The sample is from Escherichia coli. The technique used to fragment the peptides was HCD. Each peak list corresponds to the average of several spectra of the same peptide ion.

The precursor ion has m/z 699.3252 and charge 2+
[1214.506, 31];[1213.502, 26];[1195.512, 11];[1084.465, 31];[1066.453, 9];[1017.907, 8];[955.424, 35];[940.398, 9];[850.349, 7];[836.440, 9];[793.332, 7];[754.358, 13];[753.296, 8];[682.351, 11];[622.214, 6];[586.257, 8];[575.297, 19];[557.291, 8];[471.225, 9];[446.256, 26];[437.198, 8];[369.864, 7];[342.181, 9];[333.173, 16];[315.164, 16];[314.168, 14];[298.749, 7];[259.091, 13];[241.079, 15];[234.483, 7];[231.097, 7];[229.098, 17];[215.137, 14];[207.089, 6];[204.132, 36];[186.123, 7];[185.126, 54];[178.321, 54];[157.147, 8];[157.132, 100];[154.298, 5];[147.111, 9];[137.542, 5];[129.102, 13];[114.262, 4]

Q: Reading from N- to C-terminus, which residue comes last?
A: Residue: lysine (K).

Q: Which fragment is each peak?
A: y1-H2O+ (129.102), y1+ (147.111), a2+ (157.132), b2+ (185.126), y2-H2O+ (186.123), y2+ (204.132), internal-EE-CO (231.097), internal-EE-H2O (241.079), internal-EE (259.091), b3+ (314.168), y3-H2O+ (315.164), y3+ (333.173), y4+ (446.256), y5-H2O+ (557.291), y5+ (575.297), y6+ (754.358), y8+ (955.424), y9-H2O+ (1066.453), y9+ (1084.465), y10+ (1213.502), y10+ M+1 (1214.506)

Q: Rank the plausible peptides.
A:
1. ALEESNY[+15.9949]ELEGK, 99%

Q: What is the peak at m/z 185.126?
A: Peak at m/z 185.126, assigned b2+: the first 2 residues (AL), charge 1+.

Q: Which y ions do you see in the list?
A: y1, y2, y3, y4, y5, y6, y8, y9 and y10.

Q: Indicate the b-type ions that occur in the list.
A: b2 and b3.